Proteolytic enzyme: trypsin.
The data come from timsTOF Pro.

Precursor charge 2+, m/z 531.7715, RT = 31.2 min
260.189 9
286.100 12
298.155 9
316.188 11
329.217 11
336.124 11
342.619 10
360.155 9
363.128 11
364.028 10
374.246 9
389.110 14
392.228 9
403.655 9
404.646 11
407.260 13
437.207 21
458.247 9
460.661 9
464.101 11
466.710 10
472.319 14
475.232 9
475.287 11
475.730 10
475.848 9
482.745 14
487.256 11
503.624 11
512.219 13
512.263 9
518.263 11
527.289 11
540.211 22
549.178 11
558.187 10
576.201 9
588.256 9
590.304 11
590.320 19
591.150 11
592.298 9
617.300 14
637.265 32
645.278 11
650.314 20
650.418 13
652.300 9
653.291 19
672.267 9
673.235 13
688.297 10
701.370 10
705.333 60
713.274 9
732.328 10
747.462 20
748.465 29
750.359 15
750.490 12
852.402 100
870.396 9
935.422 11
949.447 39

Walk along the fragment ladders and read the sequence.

The 2+ precursor ion, m/z 531.7715, has neutral mass 1061.528 Da.

The y-ion series, read from the C-terminus, with a start of 19.018 (water plus a proton):
y? 374.246: +355.228 = a stretch that the mass alone does not identify
y? 475.287: +101.041 = T
y? 590.320: +115.033 = D
y? 705.333: +115.013 = D
y? 852.402: +147.069 = F
y? 949.447: +97.045 = P
MH+ - last y ion: 113.09 = L/I

Result: LPFDDT[355.228 Da], incomplete where a mass is shown. Any L could be I.

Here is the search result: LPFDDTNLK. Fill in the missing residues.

355.228 = NLK (calculated 355.222)
Whole peptide: calculated 1061.539 Da, measured 1061.528.

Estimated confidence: secure, 99%
Fragment matches:
y3 +NLK: 374.246
y4 +T: 475.287
y5 +D: 590.320
y6 +D: 705.333
y7 +F: 852.402
y8 +P: 949.447
y8++: 475.232
b5: 588.256
y6-NH3: 688.297
y8-NH3++: 466.710
internal PFD: 360.155
y8++ M+1: 475.730